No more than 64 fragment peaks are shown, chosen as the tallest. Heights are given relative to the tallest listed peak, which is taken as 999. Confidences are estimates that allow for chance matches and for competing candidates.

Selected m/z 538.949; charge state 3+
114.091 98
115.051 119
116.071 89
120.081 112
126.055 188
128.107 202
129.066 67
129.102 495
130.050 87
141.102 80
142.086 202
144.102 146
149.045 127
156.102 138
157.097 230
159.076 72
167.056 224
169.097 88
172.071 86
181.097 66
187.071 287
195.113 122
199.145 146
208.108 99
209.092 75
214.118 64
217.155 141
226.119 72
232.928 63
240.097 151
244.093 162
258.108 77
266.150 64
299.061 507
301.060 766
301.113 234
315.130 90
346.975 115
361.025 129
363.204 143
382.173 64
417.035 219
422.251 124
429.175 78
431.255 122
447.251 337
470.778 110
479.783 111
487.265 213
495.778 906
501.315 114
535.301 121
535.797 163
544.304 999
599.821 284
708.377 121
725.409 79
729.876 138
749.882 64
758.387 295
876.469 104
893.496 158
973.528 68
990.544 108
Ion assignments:
y6	725.41
y6^2	363.20
y8 +PA	893.50
y8^2	447.25
y9 +P	990.54
y9^2	495.78
y10^2 +P	544.30
y14^2	729.88
y15^2 +G	758.39
b2 +VG	157.10
b3 +G	214.12
y1-H2O	130.05
y6-NH3	708.38
y8-NH3	876.47
y9-NH3	973.53
y9-NH3^2	487.27
y10-H2O^2	535.30
y11-NH3^2	599.82
b5-H2O	382.17
a2	129.10
internal GG	115.05
internal PA-CO	141.10
internal GE-CO	159.08
internal PA	169.10
internal GGG	172.07
internal GE	187.07
internal PP	195.11
internal QP	226.12
internal EQ-H2O	240.10
internal GGE	244.09
internal EQ	258.11
internal PPA	266.15
internal GGGE	301.11
internal GEQ	315.13
internal PAPR	422.25
Proposed sequence: VGGGEQPPPAPAPRRE
Chance of being right: 90%
Also possible: n/a
Molecular formula: C69H111N23O22 | Bonds covered: 7 of 15 | Taxon: Homo sapiens | Observed mass: 1613.825 Da | Order not shown by the fragments: G4-Q6, P9-A10, P11-E16

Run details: The origin of the sample is Homo sapiens. Experimental condition: material: urine; method: CE-MS/MS, Orbitrap Velos, positive mode, HCD. Was there a digestion step? No, the peptides were measured without protease treatment.